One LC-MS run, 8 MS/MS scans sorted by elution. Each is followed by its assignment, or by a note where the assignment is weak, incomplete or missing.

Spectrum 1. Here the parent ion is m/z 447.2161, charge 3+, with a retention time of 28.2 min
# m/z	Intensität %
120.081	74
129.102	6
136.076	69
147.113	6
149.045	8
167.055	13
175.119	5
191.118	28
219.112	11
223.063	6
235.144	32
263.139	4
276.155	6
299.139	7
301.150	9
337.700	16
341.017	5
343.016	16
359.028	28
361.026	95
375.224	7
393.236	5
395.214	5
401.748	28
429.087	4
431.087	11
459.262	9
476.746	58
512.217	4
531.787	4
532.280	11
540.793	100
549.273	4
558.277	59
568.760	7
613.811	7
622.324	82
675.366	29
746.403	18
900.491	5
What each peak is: y1 +R at 175.119; imm F at 120.081
Possible identities: {"MGQEFVESKER": "55%"}

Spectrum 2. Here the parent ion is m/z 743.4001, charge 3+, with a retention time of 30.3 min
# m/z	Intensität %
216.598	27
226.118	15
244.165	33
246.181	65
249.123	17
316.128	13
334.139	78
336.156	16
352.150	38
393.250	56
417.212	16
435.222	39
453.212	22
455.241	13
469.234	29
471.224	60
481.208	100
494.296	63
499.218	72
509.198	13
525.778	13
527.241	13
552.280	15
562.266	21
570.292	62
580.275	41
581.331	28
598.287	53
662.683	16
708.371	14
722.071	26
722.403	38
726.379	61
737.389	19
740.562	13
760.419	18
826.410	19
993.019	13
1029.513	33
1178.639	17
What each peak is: y2 +PK at 244.165; y10 at 1178.639; b8 2+ at 469.234; b9 2+ +I at 525.778; b17 2+ at 993.019; precursor-H2O 3+ at 737.389
Possible identities: {"RTGQPM(ox)IHIYLDKETGKPK": "60%"}

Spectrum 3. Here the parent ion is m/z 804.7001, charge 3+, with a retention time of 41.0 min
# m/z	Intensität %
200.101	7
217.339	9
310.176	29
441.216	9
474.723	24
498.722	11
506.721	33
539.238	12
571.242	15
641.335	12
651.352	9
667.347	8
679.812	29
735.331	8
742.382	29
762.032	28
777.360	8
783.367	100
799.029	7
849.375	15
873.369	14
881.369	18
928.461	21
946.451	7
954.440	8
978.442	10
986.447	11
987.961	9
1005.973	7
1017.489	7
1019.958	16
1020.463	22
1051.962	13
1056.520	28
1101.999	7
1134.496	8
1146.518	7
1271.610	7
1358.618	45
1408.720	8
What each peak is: y2 +YK at 310.176; y3 +M at 441.216; y5 +PL at 651.352; y10 at 1271.610; b8 2+ at 506.721; b9 2+ +E at 571.242; b14 2+ at 881.369; b16 2+ +PL at 986.447; b17 2+ +M at 1051.962; precursor-CH4SO 3+ at 783.367; precursor-NH3 3+ at 799.029
Possible identities: {"RRGHNEM(ox)DEPM(ox)FTQPLMYK": "80%", "RRGHNEM(ox)DEPMFTQPLM(ox)YK": "10%"}
Localization is not certain.
Taxon: Mus musculus

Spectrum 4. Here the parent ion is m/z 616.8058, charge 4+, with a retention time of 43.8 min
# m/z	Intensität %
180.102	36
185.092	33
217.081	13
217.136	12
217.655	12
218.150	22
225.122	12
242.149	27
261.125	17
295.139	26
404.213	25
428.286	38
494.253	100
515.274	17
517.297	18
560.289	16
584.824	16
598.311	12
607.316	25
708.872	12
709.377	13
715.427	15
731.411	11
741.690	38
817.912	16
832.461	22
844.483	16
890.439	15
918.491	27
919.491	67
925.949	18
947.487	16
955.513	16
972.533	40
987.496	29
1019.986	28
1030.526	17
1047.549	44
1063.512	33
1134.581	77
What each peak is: y8 at 947.487; y12 2+ at 708.872; y14 2+ +SM at 817.912; y16 2+ +SE at 925.949; y18 2+ +ST at 1019.986; y19 2+ +S at 1063.512; y20 3+ +P at 741.690; b2 +LQ at 242.149; b2-NH3 at 225.122; y12 2+ iso1 at 709.377
Possible identities: {"LQPSSTSESMDQLLSKNREGEK": "90%"}
Modified residues: none; Calculated monoisotopic mass: 2463.1911 Da; Backbone bonds with an ion: 7 of 21; Taxon: Mus musculus

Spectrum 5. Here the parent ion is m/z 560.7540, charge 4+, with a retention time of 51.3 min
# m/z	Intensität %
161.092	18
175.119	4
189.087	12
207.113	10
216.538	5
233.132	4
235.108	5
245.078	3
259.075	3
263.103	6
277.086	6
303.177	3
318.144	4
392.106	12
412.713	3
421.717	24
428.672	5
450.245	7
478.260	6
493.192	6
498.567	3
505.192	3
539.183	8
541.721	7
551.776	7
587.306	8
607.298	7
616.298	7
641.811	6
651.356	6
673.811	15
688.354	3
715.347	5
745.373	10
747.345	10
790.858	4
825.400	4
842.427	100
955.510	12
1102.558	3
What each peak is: y5 at 651.356; b7 2+ at 428.672; b8 2+ +E at 493.192; b9 2+ +P at 541.721
Possible identities: {"RGHNEM(ox)DEPMFTQPLMYK": "60%"}

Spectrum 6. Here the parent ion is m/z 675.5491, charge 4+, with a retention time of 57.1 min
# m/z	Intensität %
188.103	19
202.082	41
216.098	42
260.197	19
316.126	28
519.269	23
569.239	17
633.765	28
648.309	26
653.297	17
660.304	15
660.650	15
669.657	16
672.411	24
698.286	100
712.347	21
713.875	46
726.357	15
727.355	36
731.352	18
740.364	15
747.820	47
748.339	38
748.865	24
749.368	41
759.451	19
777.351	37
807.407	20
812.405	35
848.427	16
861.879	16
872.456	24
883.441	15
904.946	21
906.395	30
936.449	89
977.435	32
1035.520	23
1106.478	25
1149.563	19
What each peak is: y4 at 519.269; y5 +E at 648.309; y6 +E at 777.351; y7 +E at 906.395; y8 +A at 977.435; y9 +E at 1106.478; b5 at 653.297; b9 2+ at 569.239; b10 2+ +E at 633.765; b11 2+ +E at 698.286; b12 2+ +V at 747.820; b14 2+ +VE at 861.879
Possible identities: {"HRTEEPEEEEEVVEAEEESWAR": "99%"}
Modified residues: none; Calculated monoisotopic mass: 2698.1631 Da; Backbone bonds with an ion: 11 of 21
Further peaks fit a co-eluting peptide: SNNVEM(ox)DWVLK (2+, m/z 675.82): b2 at 202.082; y2 at 260.197; b3 at 316.126; y6 at 807.407; y7 at 936.449; y8 at 1035.520; y9 at 1149.563

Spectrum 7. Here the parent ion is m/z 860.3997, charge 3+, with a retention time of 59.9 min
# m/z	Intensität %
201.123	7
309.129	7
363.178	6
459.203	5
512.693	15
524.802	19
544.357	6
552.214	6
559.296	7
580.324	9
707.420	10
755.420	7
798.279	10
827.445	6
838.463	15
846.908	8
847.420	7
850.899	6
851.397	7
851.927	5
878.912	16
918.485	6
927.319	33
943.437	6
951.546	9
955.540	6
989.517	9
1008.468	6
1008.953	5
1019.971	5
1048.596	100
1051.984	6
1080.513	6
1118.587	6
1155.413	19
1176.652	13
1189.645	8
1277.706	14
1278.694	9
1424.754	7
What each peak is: y4 at 544.357; y5 +Y at 707.420; y6 +M at 838.463; y7 +L at 951.546; y8 +P at 1048.596; y8 2+ at 524.802; y9 +Q at 1176.652; y10 +T at 1277.706; y11 +F at 1424.754; b3 +NGH at 309.129; b5 +NE at 552.214; b7 +MD at 798.279; b8 +E at 927.319; b9 2+ +P at 512.693; b10 +M at 1155.413; y9-NH3 2+ at 580.324
Possible identities: {"NGHNEMDEPMFTQPLMYKQIR": "99%"}
Modified residues: none; Calculated monoisotopic mass: 2578.1767 Da; Backbone bonds with an ion: 13 of 20; Taxon: Mus musculus

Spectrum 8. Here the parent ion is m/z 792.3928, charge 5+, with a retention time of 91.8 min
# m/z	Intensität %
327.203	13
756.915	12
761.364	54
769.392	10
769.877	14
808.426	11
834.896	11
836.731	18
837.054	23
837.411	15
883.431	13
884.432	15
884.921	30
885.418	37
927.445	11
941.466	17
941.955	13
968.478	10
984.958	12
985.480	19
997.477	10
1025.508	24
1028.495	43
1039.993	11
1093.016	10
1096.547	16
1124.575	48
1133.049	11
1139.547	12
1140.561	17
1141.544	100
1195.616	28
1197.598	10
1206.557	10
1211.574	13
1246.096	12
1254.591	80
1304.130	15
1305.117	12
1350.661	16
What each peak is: y12 2+ at 769.877; y14 2+ +TE at 884.921; y15 2+ +L at 941.466; y17 2+ +SS at 1028.495; y18 2+ +E at 1093.016; y19 2+ +P at 1141.544; y19 3+ at 761.364; y21 2+ +PE at 1254.591; y21 3+ at 836.731; y22 2+ +V at 1304.130; y29 3+ at 1139.547; b4 at 327.203; y14 2+ iso1 at 885.418
Possible identities: {"AALAGGTTMIIDHVVPEPESSLTEAYEKWREWADGK": "90%"}
Modified residues: none; Calculated monoisotopic mass: 3956.9255 Da; Backbone bonds with an ion: 10 of 35; Taxon: Mus musculus

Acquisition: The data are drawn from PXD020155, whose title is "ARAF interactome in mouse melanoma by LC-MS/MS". The sample under study is from Mus musculus. The sample: strain: NRAS-mutated mouse melanoma cells; material: cultured melanoma cells; medium: HAM F-12 with 10% fetal bovine serum; extract: anti-ARAF immunoprecipitation, on-bead tryptic digest. Enzyme: trypsin. Acquired on Q Exactive HF-X with HCD.